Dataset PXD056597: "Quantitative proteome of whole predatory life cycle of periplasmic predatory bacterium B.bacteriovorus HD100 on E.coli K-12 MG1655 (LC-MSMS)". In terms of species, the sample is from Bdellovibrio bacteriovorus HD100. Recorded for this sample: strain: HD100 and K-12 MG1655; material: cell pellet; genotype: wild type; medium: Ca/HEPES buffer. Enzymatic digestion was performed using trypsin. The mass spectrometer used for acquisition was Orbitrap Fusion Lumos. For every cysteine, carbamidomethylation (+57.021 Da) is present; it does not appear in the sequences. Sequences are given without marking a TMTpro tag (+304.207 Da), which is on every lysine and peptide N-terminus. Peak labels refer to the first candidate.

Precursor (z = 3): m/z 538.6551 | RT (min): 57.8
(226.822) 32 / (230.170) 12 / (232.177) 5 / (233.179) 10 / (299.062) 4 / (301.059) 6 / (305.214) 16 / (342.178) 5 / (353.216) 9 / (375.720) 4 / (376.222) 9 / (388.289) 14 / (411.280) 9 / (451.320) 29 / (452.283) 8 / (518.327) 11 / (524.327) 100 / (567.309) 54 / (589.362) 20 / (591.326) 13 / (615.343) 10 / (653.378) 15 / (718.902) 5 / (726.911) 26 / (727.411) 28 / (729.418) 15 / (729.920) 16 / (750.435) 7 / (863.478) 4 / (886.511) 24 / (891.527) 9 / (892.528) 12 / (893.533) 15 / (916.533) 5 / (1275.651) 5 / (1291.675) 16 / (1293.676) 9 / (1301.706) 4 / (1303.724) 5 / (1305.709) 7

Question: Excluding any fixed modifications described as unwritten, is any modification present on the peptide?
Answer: No reportable modification.

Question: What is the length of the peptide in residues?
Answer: 8 amino acid residues.

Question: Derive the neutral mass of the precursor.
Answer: 1612.943 Da, calculated as (m/z − 1.00728) × 3.

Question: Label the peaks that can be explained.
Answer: 524.327: y(6)^2+ | 567.309: b(2) | 451.320: y(1) | 305.214: tag ion | 411.280: y(4)^2+ | 452.283: b(1)

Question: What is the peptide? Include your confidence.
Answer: {"FDPETIRK": "95%"}

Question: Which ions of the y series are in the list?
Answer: y1, y4 and y6.

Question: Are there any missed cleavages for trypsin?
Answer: 1, C-terminal to R7.